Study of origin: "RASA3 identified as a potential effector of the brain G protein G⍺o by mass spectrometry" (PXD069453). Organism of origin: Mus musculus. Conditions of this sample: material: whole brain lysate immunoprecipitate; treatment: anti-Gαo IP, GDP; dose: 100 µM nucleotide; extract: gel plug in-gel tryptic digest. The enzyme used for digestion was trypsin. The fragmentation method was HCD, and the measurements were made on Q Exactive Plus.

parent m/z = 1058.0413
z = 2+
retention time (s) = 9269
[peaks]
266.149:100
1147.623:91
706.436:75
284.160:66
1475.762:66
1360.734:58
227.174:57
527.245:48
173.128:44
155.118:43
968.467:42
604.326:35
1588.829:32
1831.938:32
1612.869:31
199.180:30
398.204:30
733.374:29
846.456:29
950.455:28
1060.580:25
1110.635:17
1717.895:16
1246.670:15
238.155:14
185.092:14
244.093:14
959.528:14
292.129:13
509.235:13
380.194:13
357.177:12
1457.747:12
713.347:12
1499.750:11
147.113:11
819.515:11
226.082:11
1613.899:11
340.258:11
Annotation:
147.113  y1
199.180  internal-LL-CO
226.082  internal-NE-H2O
227.174  internal-LL
244.093  internal-NE
266.149  b2-H2O
284.160  b2
357.177  internal-NEL
380.194  b3-H2O
398.204  b3
509.235  b4-H2O
527.245  b4
604.326  y5
733.374  y6
846.456  y7
950.455  b8-H2O
959.528  y8
968.467  b8
1060.580  y9
1147.623  y10
1246.670  y11
1360.734  y12
1457.747  y13-H2O
1475.762  y13
1588.829  y14
1717.895  y15
1831.938  y16
Peptide call: [Acetyl]-LQNELDNVSTLLEEAEKK
Confidence in the match: more likely than not